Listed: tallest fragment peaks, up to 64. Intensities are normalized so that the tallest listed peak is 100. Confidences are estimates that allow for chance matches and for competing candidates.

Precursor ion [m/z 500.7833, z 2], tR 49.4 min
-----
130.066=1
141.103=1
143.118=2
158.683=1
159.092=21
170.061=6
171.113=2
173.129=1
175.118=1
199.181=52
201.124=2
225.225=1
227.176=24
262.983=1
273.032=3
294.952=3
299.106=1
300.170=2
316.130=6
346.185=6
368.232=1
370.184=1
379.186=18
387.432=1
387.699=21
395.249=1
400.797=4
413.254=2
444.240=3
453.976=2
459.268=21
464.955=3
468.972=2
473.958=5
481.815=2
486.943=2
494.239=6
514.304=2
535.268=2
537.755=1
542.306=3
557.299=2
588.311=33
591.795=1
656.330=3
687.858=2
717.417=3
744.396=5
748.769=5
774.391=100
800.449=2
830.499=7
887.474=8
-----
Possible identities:
#1 LLWQ(deam)LNGR | 99%
Protein match: Interferon beta (IFNB1, P01574)
What each peak is:
y1	175.118
y3	346.185
y4	459.268
y5	588.311
y6	774.391
y6^2	387.699
y7	887.474
y7^2	444.240
b2	227.176
b3	413.254
y6-NH3^2	379.186
b3-H2O	395.249
a2	199.181
int LW	300.170
int WQ(deam)	316.130
imm W	159.092

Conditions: Sampled organism(s): Homo sapiens. Digestion: trypsin. Fragmentation method: HCD.